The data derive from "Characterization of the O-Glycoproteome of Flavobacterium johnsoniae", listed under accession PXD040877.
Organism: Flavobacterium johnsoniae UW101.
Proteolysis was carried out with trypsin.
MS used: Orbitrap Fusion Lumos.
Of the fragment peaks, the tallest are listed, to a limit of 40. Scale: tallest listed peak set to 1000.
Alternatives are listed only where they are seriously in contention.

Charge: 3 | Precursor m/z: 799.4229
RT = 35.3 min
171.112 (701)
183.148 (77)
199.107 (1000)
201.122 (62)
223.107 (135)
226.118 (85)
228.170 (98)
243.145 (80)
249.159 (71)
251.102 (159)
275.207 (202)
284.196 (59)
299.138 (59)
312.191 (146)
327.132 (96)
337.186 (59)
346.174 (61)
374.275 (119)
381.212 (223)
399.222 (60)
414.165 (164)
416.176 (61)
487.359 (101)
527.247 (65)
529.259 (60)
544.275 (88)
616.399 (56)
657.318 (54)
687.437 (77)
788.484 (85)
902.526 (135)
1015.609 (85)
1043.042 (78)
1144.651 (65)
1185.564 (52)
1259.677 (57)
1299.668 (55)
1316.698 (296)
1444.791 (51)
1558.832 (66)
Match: [+26.0157]-TAISYYLNKGDEINTAEIVKK
P(correct): 90%
Mods: an acetaldehyde adduct on the N-terminus | Theoretical neutral mass: 2395.2635 Da | Precursor mass error: -6.9 ppm | Matched intensity: 90% | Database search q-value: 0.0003 | Taxon: Flavobacterium johnsoniae
Explained peaks:
y2+ 275.207
y3+ 374.275
y4+ 487.359
y5+ 616.399
y6+ 687.437
y7+ 788.484
y8+ 902.526
y9+ 1015.609
y10+ 1144.651
y11+ 1259.677
y12+ 1316.698
y13+ 1444.791
y14+ 1558.832
y18++ 1043.042
b2+ 199.107
b3+ 312.191
b4+ 399.222
y12-NH3+ 1299.668
b4-H2O+ 381.212
b5-H2O+ 544.275
a2+ 171.112
a3+ 284.196
internal IS 201.122
internal SY-CO 223.107
internal VK 228.170
internal NK 243.145
internal SY 251.102
internal YY-CO 299.138
internal YY 327.132
internal SYY 414.165
internal NTAE 416.176
internal ISYY 527.247